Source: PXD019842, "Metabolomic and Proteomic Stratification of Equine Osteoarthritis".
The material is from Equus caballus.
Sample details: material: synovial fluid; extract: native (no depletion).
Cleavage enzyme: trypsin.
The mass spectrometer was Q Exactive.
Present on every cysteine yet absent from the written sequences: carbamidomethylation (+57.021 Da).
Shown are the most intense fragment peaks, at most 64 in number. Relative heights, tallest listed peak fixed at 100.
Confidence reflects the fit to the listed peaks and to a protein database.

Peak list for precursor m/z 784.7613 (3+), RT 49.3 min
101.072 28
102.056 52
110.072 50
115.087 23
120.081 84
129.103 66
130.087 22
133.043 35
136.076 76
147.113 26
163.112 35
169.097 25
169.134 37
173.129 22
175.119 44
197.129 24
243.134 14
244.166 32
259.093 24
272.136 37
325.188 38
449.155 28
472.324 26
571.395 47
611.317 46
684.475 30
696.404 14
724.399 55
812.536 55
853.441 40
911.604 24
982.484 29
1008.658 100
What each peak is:
175.119: y1
472.324: y4
571.395: y5
684.475: y6
812.536: y7
911.604: y8
1008.658: y9
272.136: b2
611.317: b5
724.399: b6
853.441: b7
982.484: b8
696.404: a6
169.134: int PV-CO
197.129: int PV
243.134: int EL
259.093: int EE
325.188: int PVQ
101.072: imm Q
102.056: imm E
133.043: imm C(cam)
Proposed peptide: RDPELLEETCTPVQLVALIR
Match confidence: 99%
PTMs: only the fixed ones | Elemental formula: C102H174N28O33S | Calculated mass: 2351.2519 Da | Error: +4.3 ppm | Matched intensity: 62% | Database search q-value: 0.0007 | Source protein: Multiple inositol polyphosphate phosphatase 1 (MINPP1, A0A9L0TIY7) | Protein positions: 70-89 | Organism: Equus caballus | Order not fixed by the main ion series: R1-D2, P3-L5, T9-T11, A17-I19